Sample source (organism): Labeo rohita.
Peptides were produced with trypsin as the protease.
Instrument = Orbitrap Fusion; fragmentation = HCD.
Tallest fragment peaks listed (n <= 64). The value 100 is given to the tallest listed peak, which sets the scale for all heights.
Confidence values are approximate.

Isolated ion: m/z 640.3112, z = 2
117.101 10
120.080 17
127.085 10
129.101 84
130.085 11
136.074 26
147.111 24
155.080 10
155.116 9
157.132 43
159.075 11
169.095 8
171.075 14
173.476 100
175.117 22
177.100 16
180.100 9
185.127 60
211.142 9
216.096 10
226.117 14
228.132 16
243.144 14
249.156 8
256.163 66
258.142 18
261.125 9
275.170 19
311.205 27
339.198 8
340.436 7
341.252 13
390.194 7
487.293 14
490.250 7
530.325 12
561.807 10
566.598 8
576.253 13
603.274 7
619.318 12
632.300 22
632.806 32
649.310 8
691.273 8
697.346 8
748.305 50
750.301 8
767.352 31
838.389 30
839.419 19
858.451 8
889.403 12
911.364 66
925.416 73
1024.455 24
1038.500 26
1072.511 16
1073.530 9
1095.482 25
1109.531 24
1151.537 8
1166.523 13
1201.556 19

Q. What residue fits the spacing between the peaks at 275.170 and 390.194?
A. For a gap of 115.024, the match is aspartate (D), with residue mass 115.027.

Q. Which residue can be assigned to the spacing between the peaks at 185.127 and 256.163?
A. The distance between the peaks is 71.036, which fits the residue mass of alanine (A), 71.037.

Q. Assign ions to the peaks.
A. y1-H2O = 129.101; y1-NH3 = 130.085; imm(Y) = 136.074; y1 = 147.111; a2 = 157.132; b2 = 185.127; b3 = 256.163; y2-NH3 = 258.142; y2 = 275.170; y3 = 390.194; y5 = 576.253; y7 = 748.305; y8 = 911.364; y9 = 1024.455; y10 = 1095.482; y11 = 1166.523

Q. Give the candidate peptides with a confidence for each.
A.
  IAALYGDDADQK (99%)

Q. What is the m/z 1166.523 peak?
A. Identity of m/z 1166.523: y11 - the last 11 residues (AALYGDDADQK), charge 1+.

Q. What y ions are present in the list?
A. y1, y2, y3, y5, y7, y8, y9, y10 and y11.

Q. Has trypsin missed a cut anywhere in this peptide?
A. It has none.

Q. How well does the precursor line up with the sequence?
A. Calculated m/z: 640.3119; error: -1.1 ppm.